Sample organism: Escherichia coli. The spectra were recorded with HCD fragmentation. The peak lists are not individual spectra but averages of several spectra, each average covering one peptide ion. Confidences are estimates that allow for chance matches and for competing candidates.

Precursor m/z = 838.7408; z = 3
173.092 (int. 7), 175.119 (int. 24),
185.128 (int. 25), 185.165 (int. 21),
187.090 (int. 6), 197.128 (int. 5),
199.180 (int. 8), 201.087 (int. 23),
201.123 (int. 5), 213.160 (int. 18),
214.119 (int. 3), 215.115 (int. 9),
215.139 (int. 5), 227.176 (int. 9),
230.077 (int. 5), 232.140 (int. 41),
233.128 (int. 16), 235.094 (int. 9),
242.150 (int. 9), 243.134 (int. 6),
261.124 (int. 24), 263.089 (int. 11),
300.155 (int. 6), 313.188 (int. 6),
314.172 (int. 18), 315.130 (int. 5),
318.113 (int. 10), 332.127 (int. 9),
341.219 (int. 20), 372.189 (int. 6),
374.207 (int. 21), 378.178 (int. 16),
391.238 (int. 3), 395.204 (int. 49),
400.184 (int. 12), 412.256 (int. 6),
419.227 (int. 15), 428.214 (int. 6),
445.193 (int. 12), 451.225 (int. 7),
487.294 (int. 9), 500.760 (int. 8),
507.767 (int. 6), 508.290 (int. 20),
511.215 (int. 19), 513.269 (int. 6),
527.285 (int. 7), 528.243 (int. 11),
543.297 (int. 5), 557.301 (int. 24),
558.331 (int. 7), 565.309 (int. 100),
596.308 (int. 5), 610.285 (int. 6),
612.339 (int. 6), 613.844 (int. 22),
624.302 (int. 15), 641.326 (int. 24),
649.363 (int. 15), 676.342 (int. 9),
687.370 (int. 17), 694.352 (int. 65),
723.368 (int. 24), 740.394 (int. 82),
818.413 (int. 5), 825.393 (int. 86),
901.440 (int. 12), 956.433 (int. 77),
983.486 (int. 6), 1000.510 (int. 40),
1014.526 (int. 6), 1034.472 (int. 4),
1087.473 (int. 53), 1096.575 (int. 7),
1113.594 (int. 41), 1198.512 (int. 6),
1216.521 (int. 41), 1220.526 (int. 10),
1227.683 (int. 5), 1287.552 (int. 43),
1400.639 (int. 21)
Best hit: VLQADN[+0.9840]VPYILAEMMMEGLYGR (firm, 99%)
Bonds covered: 16 of 21 | From protein: Glutaminase 1 (glsA1, P77454) | Protein's organism: Escherichia coli
Peaks accounted for: 173.092: AE-CO internal | 175.119: y1+ | 185.128: LA internal | 185.165: a2+ | 197.128: VP internal | 199.180: IL-CO internal | 201.087: AE internal | 213.160: b2+ | 215.115: y2-NH3+ | 227.176: IL internal | 232.140: y2+ | 233.128: PY-CO internal | 235.094: MM-CO internal | 242.150: LQ internal | 261.124: PY internal | 263.089: MM internal | 300.155: EGL internal | 313.188: LQA internal | 314.172: LAE internal | 315.130: QAD internal | 318.113: MEG internal | 332.127: AEM internal | 341.219: b3+ | 374.207: PYI internal | 378.178: y3-NH3+ | 395.204: y3+ | 412.256: b4+ | 428.214: LQAD internal | 487.294: PYIL internal | 508.290: y4+ | 527.285: b5+ | 558.331: PYILA internal | 565.309: y5+ | 624.302: b6-H2O+ | 676.342: y6-H2O+ | 687.370: PYILAE internal | 694.352: y6+ | 723.368: b7-H2O+ | 825.393: y7+ | 956.433: y8+ | 983.486: b9-H2O+ | 1087.473: y9+ | 1096.575: b10-H2O+ | 1198.512: y10-H2O+ | 1216.521: y10+ | 1287.552: y11+ | 1400.639: y12+